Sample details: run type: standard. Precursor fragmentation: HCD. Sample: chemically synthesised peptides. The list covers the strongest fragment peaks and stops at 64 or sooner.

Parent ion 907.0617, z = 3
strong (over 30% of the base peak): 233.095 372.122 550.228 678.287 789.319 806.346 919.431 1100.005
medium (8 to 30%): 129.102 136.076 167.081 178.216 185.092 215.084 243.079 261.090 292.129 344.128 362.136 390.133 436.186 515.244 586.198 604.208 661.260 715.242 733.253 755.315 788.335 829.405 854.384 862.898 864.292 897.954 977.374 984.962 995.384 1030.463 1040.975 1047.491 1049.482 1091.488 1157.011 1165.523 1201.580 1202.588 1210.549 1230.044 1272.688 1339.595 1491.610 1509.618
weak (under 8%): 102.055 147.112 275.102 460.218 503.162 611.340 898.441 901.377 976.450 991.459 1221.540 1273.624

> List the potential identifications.
EMEMTEMLKQEEYQIQQNC[Carbamidomethyl]EK - 99%

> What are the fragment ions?
102.06: a1, 129.10: y1-H2O, 136.08: immonium Y, 147.11: y1, 233.10: a2, 243.08: b2-H2O, 261.09: b2, 292.13: internal-YQ, 362.14: a3, 372.12: b3-H2O, 390.13: b3, 436.19: y3, 460.22: y7²⁺, 503.16: b4-H2O, 515.24: y8-H2O²⁺, 550.23: y4, 604.21: b5-H2O, 661.26: y5-NH3, 678.29: y5, 733.25: b6-H2O, 755.32: b12²⁺, 788.34: y6-H2O, 789.32: y6-NH3, 806.35: y6, 854.38: y13-NH3²⁺, 862.90: y13²⁺, 864.29: b7-H2O, 901.38: parent-NH3³⁺, 919.43: y7, 976.45: y15-NH3²⁺, 977.37: b8-H2O, 984.96: y15²⁺, 995.38: b8, 1030.46: y8-NH3, 1040.98: y16-NH3²⁺, 1047.49: y8, 1049.48: y16²⁺, 1091.49: y17-NH3²⁺, 1100.01: y17²⁺, 1157.01: y18-NH3²⁺, 1165.52: y18²⁺, 1210.55: y9, 1221.54: y19-NH3²⁺, 1230.04: y19²⁺, 1339.60: y10, 1491.61: b12-H2O, 1509.62: b12

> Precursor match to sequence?
A theoretical m/z of 907.0621 puts the error at -0.5 ppm.

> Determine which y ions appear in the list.
y1, y3, y4, y5, y6, y7, y8, y9, y10, y13, y15, y16, y17, y18 and y19.

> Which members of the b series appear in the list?
b2, b3, b8 and b12.

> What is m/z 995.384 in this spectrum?
m/z 995.384 represents b8, namely the first 8 residues (EMEMTEML), charge 1+.